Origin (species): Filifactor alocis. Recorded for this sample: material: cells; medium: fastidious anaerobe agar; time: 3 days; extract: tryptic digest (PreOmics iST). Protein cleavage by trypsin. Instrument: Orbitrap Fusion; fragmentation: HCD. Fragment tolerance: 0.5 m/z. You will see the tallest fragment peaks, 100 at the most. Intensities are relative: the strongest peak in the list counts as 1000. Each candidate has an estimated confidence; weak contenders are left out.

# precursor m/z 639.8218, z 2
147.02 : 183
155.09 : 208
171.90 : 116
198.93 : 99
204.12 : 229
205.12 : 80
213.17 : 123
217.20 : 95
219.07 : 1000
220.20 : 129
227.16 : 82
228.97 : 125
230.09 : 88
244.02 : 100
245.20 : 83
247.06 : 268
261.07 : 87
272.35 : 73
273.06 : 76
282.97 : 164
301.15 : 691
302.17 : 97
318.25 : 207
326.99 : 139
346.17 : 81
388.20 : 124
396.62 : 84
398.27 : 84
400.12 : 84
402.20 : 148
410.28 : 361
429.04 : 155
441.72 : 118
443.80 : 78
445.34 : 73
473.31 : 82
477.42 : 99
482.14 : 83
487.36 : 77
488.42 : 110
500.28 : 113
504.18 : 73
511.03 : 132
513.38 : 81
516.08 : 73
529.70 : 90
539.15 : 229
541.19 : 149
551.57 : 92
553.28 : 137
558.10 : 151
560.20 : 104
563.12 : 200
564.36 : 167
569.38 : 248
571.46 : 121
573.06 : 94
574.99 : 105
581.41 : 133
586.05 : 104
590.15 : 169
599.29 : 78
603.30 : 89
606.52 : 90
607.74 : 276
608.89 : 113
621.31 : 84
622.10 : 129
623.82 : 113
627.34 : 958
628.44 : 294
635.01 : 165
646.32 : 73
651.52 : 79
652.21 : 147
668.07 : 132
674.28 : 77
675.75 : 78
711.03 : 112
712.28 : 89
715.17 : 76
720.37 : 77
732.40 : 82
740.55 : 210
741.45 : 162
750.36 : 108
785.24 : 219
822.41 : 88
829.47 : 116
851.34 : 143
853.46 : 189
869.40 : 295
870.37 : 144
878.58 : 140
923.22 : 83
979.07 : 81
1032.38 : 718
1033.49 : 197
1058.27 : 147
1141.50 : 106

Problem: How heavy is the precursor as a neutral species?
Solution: 1277.629 Da, found by subtracting 1.00728 from the m/z and multiplying the difference by 2.

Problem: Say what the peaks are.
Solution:
147.02 y1+
204.12 y2+
301.15 y3+
402.20 y4+
473.31 y5+
627.34 y7+
869.40 y9+
1032.38 y10+
247.06 b2+
410.28 b3+
539.15 b4+
652.21 b5+
228.97 b2-H2O+
219.07 a2+
628.44 y7+ 13C
870.37 y9+ 13C
1033.49 y10+ 13C

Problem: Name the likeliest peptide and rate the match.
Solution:
  M[+15.9949]VYELPGATPGK - near certain, 99%

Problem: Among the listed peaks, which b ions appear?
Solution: b2, b3, b4 and b5.

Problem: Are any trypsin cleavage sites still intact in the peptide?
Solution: None present.

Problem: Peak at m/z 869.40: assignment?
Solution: At m/z 869.40: y9+, corresponding to the last 9 residues (ELPGATPGK), charge 1+.